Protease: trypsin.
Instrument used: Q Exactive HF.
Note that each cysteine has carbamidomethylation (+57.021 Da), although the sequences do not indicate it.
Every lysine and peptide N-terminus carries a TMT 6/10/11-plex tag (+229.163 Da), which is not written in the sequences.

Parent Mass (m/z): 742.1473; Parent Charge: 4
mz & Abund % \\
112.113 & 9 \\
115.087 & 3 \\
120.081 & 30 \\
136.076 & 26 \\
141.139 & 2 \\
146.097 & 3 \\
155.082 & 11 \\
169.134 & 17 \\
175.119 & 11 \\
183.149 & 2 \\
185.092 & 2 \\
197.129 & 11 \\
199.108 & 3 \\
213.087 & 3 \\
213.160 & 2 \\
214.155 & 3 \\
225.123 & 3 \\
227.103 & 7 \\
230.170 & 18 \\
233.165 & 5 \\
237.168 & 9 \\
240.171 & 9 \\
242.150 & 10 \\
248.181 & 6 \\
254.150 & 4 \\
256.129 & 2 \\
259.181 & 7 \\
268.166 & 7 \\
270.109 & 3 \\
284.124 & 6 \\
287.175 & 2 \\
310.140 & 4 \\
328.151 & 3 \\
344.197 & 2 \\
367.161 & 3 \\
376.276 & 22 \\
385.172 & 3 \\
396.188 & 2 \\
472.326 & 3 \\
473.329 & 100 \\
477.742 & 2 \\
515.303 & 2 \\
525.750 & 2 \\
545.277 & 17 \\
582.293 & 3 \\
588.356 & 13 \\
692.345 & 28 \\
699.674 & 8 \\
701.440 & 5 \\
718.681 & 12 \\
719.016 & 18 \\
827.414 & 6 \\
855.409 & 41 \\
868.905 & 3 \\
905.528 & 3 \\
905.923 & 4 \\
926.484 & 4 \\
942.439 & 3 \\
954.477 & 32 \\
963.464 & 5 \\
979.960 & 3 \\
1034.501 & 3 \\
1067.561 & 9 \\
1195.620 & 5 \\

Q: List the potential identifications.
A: AEDFYVLQIGDPVGPETGFIDPK
P(correct): 99%
Next best: none

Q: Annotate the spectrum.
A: 376.276 -> y1, 473.329 -> y2, 237.168 -> y2^2, 588.356 -> y3, 701.440 -> y4, 905.528 -> y6, 545.277 -> b3, 692.345 -> b4, 855.409 -> b5, 954.477 -> b6, 1067.561 -> b7, 1195.620 -> b8, 827.414 -> a5, 926.484 -> a6, 155.082 -> int(GP), 169.134 -> int(PV-28), 185.092 -> int(DP-28), 197.129 -> int(PV), 199.108 -> int(PE-28), 213.087 -> int(DP), 213.160 -> int(VL), 214.155 -> int(LQ-28), 227.103 -> int(PE), 242.150 -> int(LQ), 254.150 -> int(PVG), 270.109 -> int(GDP), 284.124 -> int(GPE), 310.140 -> int(PET-18), 328.151 -> int(PET), 385.172 -> int(GPET), 120.081 -> immonium F, 136.076 -> immonium Y, 230.170 -> cleaved tag

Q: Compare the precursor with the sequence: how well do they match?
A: By calculation the m/z is 742.1454, which means an error of +2.5 ppm.